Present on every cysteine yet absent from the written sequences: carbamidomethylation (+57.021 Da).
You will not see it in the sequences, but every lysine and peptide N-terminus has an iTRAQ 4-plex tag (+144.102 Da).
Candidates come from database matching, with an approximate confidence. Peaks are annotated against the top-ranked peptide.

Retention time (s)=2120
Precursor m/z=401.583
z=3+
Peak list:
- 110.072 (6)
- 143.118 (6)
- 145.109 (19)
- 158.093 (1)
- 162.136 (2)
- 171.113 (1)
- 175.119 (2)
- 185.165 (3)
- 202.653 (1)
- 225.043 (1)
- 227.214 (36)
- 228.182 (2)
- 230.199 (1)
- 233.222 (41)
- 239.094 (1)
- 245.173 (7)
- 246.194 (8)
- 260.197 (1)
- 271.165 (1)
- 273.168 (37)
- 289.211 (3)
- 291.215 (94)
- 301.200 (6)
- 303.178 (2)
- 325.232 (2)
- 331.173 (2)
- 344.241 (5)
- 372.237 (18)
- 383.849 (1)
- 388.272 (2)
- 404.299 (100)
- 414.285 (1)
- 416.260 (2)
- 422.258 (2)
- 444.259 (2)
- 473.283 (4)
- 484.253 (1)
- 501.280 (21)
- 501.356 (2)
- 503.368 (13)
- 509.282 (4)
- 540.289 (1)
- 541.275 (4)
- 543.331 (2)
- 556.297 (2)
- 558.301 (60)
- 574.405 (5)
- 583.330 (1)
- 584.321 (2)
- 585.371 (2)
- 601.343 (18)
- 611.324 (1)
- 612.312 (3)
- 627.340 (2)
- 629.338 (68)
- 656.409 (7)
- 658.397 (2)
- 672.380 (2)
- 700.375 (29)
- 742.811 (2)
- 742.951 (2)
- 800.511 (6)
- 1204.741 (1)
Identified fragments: 143.118 internal AV-CO, 145.109 whole tag, 171.113 internal AV, 202.653 y2^2, 245.173 a1, 273.168 b1, 291.215 y1, 344.241 a2, 372.237 b2, 404.299 y2, 416.260 y7^2, 473.283 a3, 484.253 b3-NH3, 501.280 b3, 503.368 y3, 540.289 b4-H2O, 541.275 b4-NH3, 558.301 b4, 574.405 y4, 601.343 a5, 611.324 b5-H2O, 612.312 b5-NH3, 629.338 b5, 672.380 a6, 700.375 b6
Leading candidate: QVEGAAVLK [almost certain]
Modified residues: only the fixed ones; Elemental formula: C48[13C]6H95N13[15N]2O15; Theoretical neutral mass: 1201.7274 Da; Backbone bonds with an ion: 8 of 8; Order not shown by the fragments: none

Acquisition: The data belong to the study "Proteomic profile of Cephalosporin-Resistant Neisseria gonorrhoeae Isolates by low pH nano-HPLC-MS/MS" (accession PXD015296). The sample was sourced from Neisseria gonorrhoeae. Experimental condition: material: cells; medium: GC agar; time: 20 h growth; extract: whole-cell lysate, tryptic peptides; itraq channels: reference strain ATCC 49226 (114) and three cephalosporin-resistant clinical isolates (115, 116, 117). Peptides were generated by digestion with trypsin. The experiment used Q Exactive as its mass spectrometer.